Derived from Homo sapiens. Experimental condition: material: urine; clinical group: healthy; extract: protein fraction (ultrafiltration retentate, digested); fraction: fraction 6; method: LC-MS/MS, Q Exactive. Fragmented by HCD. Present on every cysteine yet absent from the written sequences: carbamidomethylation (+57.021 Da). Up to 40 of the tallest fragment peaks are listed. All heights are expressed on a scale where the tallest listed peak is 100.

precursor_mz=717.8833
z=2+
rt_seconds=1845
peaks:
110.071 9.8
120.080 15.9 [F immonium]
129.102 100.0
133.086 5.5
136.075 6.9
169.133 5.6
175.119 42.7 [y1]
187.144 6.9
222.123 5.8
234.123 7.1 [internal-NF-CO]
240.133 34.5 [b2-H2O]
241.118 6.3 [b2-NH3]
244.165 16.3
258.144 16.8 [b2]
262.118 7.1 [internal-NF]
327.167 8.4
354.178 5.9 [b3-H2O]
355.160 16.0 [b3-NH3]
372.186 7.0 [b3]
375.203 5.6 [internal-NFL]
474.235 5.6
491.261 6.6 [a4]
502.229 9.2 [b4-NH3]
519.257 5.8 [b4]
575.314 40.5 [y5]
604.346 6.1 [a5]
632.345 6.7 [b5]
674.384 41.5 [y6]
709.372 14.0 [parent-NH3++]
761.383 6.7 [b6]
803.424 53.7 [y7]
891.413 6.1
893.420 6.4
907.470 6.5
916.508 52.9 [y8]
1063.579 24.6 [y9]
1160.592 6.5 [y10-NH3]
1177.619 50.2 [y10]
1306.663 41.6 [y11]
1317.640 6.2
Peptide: KENFLEVGTLER
Conf.: near certain
Calculated monoisotopic mass: 1433.7514 Da
Mass error: +0.4 ppm
Share of listed intensity explained: 73%
Protein's organism: Homo sapiens
Measured neutral mass: 1433.752 Da
Order not shown by the fragments: G8-E11